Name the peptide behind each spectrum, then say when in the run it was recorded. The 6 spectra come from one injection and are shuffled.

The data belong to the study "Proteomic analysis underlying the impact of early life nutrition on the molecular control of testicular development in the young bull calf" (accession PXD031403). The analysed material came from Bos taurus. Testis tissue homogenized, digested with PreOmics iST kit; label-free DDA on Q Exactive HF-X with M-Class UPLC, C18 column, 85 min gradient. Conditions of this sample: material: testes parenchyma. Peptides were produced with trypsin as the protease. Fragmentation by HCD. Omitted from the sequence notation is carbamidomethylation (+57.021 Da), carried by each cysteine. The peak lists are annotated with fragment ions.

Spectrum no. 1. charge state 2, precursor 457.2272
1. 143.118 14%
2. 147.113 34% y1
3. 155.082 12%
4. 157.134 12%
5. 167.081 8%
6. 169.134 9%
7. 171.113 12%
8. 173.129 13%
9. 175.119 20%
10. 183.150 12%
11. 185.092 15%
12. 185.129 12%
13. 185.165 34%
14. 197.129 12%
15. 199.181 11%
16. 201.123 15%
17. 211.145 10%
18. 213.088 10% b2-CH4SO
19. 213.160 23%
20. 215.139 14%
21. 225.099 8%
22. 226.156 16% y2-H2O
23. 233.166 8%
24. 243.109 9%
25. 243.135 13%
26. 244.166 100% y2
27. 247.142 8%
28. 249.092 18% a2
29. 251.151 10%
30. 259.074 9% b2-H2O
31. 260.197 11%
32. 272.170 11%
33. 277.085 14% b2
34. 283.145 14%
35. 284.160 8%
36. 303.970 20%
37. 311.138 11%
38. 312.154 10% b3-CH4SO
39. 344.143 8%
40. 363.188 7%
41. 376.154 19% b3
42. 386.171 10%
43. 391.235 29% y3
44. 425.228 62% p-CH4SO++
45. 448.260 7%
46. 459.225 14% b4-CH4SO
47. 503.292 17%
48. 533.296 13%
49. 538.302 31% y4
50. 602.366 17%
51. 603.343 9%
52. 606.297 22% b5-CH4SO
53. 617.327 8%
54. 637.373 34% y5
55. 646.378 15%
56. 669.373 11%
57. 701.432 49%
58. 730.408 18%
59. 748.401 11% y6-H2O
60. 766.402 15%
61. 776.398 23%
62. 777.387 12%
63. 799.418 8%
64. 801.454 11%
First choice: M[+15.9949]EVFFPK
Estimated probability: 0.99
Competing matches: none
Retention time: 54.5 min

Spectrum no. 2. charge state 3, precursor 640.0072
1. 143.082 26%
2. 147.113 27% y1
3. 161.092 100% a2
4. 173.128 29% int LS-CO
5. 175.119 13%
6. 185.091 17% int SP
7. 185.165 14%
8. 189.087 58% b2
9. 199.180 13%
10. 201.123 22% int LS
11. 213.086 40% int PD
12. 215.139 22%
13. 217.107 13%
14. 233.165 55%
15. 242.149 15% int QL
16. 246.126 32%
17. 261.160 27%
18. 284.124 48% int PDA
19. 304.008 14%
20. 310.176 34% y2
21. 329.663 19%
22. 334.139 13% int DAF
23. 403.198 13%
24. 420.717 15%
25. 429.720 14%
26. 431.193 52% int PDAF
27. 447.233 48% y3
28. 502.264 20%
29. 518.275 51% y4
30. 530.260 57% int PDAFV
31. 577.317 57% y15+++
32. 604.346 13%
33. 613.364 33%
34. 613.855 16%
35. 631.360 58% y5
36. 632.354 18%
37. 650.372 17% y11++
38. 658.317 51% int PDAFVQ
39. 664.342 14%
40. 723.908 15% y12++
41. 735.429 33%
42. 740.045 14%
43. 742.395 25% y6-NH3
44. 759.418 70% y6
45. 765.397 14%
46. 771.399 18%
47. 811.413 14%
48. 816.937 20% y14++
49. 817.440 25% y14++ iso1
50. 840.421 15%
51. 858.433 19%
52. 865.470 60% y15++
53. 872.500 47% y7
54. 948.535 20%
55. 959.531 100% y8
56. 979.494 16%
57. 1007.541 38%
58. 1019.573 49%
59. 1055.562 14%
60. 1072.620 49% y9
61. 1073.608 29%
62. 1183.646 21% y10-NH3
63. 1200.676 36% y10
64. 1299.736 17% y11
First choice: TSPDAFVQLSLQLAHYK
Estimated probability: 0.99
Competing matches: none
Retention time: 98.0 min

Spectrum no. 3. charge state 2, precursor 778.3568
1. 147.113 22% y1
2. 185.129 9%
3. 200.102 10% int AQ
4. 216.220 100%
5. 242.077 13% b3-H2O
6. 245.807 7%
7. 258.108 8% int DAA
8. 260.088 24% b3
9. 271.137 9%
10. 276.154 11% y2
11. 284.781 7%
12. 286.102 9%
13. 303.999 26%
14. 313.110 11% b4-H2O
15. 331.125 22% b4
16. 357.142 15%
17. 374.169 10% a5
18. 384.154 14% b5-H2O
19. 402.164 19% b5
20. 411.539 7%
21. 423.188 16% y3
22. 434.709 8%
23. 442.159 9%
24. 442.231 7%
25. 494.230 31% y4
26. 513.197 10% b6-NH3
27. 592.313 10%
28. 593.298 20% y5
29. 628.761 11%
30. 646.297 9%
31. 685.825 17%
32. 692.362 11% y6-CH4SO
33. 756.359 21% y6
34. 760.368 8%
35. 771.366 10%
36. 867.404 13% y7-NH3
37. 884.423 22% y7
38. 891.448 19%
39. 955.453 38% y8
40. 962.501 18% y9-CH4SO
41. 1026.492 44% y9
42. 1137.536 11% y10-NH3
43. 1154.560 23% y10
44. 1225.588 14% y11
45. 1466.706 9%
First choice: GSDAAQAAQYVAM[+15.9949]EK
Estimated probability: 0.99
Competing matches: none
Retention time: 41.9 min

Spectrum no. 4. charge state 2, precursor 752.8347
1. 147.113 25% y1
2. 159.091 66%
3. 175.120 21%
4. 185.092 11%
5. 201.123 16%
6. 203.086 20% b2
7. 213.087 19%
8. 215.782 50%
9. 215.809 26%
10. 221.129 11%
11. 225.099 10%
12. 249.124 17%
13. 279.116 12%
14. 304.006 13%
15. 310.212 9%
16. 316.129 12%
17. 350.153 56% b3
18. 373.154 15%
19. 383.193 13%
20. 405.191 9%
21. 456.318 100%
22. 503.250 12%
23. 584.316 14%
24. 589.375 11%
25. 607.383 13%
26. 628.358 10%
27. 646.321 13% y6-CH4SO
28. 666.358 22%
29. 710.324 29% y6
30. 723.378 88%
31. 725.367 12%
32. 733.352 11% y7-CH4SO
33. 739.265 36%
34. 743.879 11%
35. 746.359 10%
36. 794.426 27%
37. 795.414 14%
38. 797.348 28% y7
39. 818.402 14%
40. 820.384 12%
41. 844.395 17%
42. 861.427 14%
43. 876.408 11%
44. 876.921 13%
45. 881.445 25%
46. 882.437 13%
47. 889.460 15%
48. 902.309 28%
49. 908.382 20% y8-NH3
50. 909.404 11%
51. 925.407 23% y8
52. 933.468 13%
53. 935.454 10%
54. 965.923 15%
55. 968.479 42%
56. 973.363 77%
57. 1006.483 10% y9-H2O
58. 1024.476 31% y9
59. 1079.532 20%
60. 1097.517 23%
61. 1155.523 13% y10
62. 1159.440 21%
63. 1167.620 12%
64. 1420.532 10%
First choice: MAFMVQSPM[+15.9949]FDGK
Estimated probability: 0.99
Competing matches: none
Retention time: 74.9 min

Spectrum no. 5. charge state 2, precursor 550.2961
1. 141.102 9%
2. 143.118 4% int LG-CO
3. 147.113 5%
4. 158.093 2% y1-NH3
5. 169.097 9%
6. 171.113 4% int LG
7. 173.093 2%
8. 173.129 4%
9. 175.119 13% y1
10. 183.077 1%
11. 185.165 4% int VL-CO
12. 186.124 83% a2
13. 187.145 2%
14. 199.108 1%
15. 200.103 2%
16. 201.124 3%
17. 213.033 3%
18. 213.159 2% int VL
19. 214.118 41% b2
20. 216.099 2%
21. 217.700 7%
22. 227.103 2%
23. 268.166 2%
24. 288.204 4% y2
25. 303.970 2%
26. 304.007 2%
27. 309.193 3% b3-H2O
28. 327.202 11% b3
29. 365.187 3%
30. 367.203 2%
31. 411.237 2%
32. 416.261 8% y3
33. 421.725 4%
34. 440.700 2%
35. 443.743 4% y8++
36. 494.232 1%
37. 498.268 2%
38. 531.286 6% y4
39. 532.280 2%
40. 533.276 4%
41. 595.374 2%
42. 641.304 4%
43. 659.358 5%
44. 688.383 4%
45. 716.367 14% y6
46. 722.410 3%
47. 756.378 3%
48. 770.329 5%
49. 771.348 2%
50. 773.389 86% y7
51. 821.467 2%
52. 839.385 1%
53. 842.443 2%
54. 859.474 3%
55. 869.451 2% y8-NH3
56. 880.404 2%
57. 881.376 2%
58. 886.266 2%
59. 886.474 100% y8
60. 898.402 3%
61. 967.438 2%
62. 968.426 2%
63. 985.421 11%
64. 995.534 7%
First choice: NVLGGQDQLR
Estimated probability: 0.99
Competing matches: none
Retention time: 36.9 min

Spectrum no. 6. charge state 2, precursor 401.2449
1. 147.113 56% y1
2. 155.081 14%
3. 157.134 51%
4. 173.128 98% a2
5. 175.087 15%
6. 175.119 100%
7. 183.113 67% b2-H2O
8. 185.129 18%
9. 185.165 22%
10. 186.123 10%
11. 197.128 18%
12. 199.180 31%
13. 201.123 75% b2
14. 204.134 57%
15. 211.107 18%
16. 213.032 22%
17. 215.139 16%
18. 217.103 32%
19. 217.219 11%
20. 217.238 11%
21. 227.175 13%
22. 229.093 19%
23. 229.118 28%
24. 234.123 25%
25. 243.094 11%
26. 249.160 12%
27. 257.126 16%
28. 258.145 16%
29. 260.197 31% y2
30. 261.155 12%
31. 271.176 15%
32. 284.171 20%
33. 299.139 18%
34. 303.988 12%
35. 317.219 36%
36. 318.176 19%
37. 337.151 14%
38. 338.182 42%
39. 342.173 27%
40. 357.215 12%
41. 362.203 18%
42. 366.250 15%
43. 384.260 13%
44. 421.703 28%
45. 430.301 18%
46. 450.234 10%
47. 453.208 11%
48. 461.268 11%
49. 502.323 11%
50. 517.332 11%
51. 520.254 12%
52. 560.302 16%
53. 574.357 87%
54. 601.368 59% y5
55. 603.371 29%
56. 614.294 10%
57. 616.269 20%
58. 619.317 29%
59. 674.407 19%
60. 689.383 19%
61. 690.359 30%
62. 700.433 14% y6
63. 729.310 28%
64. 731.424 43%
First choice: TVNNLLK
Estimated probability: 0.90
Competing matches: none
Retention time: 35.2 min